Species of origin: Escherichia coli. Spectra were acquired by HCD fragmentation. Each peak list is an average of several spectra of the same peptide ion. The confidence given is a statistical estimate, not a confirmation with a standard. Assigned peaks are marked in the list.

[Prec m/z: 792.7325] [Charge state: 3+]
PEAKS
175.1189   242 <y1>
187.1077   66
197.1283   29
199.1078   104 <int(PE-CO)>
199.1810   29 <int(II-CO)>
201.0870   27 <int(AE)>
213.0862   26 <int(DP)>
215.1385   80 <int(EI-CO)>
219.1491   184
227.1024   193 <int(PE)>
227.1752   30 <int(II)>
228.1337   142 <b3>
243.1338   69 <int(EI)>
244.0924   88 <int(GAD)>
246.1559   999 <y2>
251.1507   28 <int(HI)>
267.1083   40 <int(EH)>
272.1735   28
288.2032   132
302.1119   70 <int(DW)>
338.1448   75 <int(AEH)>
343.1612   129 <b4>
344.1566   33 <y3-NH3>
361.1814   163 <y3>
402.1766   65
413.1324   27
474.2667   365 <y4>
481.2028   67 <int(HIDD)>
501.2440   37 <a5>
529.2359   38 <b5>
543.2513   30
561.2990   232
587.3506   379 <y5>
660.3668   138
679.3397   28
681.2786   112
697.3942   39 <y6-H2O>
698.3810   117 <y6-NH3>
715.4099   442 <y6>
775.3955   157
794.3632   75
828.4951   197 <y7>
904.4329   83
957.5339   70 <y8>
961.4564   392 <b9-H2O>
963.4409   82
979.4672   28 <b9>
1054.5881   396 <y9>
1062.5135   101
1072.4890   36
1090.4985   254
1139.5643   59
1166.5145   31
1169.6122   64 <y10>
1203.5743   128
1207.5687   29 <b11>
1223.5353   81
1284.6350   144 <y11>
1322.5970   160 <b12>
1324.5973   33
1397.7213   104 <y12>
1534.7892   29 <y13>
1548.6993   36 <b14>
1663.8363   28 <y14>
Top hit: VGADWLAEHIDDPEIQIIDAR - secure, 99%
Modifications: none
Elemental formula: C105H162N28O35
Intensity explained: 72%
Backbone bonds with an ion: 17 of 20
Order not fixed by the main ion series: V1-A3, L6-A7